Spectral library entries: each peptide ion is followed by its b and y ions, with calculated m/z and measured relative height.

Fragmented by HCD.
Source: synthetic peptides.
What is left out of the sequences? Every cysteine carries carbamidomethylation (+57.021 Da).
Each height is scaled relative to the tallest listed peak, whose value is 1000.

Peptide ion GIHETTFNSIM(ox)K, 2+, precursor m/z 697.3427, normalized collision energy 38
308.172[1000] b3
294.148[776] y2
147.113[508] y1
437.214[334] b4
538.262[184] b5
957.471[149] y8
987.453[122] b9
786.378[115] b7

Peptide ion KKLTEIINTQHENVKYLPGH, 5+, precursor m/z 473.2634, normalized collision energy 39
310.151[1000] y3
156.077[937] y1
129.102[597] b2^2+
213.098[292] y2
423.235[123] y4
600.372[71] b5
597.307[65] y10^2+
713.456[60] b6
586.298[44] y5
257.197[39] b2
370.281[34] b3
357.700[20] y6^2+
585.348[16] b10^2+
471.329[13] b4
927.505[12] y8
768.881[12] y13^2+
826.540[12] b7
528.777[11] y9^2+
155.579[11] y3^2+
813.462[11] y7
711.860[11] y12^2+
357.231[10] b6^2+
1193.606[9] y10
718.399[9] b12^2+
1056.547[8] y9
474.909[8] y12^3+
407.235[8] y7^2+
300.689[7] b5^2+
512.923[6] y13^3+

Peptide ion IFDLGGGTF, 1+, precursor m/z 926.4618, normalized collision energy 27
376.187[1000] b3
551.282[212] y6
761.383[192] b8
438.198[180] y5
660.335[150] b7
546.292[136] b5
261.160[102] b2
603.314[95] b6
666.309[91] y7
489.271[79] b4
267.134[56] y2
813.378[49] y8
324.155[23] y3
166.086[22] y1
381.177[19] y4

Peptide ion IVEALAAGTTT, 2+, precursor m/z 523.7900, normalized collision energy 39
120.066[1000] y1
213.160[817] b2
221.113[636] y2
413.239[443] b4
342.202[398] b3
526.324[120] b5
597.361[115] b6

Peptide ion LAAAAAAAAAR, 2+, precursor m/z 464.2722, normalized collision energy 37
185.128[1000] b2
601.342[924] y7
743.416[863] y9
530.305[711] y6
175.119[633] y1
672.379[584] y8
256.166[490] b3
459.267[421] y5
814.453[370] y10
388.230[289] y4
327.203[139] b4
317.193[105] y3